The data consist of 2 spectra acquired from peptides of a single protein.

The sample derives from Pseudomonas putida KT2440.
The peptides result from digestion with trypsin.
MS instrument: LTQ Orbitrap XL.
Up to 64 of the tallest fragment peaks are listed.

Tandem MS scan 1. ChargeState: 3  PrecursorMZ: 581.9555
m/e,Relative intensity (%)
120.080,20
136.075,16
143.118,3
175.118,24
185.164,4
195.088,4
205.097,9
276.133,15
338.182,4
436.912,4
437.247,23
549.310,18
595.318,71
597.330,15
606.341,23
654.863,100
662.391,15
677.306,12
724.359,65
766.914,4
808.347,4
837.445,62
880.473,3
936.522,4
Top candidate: FGAIAGC(+57.02)MVIEGTVYR, almost certain
Peaks accounted for: 175.118: y1; 338.182: y2; 437.247: y3; 595.318: y5; 724.359: y6; 837.445: y7; 936.522: y8; 205.097: b2; 276.133: b3; 677.306: b7; 808.347: b8; 120.080: F immonium; 136.075: Y immonium

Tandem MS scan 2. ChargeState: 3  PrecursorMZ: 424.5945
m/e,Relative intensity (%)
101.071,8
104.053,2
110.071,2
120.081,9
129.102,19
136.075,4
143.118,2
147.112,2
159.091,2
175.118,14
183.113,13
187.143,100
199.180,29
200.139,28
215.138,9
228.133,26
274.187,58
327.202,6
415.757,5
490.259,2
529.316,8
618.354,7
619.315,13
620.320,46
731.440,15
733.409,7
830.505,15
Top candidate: TLNIVLKTDVR, almost certain
Peaks accounted for: 175.118: y1; 274.187: y2; 490.259: y4; 618.354: y5; 731.440: y6; 830.505: y7; 415.757: y7++; 529.316: y9++; 215.138: b2; 187.143: a2; 200.139: int LN-CO; 228.133: int LN; 327.202: int NIV

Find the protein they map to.
Translation initiation factor IF-2 (infB, Q88DV7).

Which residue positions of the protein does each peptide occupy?
TLNIVLKTDVR (645-655), FGAIAGCMVIEGTVYR (766-781).

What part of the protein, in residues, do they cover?
Coverage: 27 of 846 residues, 3%.